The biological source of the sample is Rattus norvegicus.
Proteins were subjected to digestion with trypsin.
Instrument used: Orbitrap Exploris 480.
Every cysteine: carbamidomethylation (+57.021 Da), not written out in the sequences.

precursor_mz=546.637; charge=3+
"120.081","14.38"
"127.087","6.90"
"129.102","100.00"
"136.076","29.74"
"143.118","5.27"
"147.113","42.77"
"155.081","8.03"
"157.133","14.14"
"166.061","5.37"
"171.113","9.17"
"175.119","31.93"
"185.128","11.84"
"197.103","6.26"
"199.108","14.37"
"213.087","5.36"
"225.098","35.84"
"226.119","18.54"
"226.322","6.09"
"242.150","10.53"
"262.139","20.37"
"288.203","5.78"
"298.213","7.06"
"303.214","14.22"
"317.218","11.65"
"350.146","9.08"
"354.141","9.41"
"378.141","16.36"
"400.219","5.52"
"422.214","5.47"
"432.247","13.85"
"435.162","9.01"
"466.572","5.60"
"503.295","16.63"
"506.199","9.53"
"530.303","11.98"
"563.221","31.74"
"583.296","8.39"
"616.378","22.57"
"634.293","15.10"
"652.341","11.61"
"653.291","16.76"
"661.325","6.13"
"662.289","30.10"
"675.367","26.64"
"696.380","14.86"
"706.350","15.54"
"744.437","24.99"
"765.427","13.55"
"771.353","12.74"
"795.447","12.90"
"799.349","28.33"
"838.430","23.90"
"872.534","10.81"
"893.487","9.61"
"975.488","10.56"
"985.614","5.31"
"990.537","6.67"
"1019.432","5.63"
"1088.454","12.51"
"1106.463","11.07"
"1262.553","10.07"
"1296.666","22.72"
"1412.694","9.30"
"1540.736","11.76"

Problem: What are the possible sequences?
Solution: SHEAEVLKQLAEKR (99%)

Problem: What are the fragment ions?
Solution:
225.10  b2
175.12  y1
744.44  y6
616.38  y5
653.29  b6
503.30  y4
303.21  y2
872.53  y7
354.14  b3
197.10  a2
985.61  y8

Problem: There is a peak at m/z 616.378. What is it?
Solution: Ion: y5. m/z: 616.378. Corresponds to the last 5 residues (LAEKR), charge 1+.

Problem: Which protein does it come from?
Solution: Stathmin (Stmn1, P13668), residues 63 to 76 (shared; other genes: 4).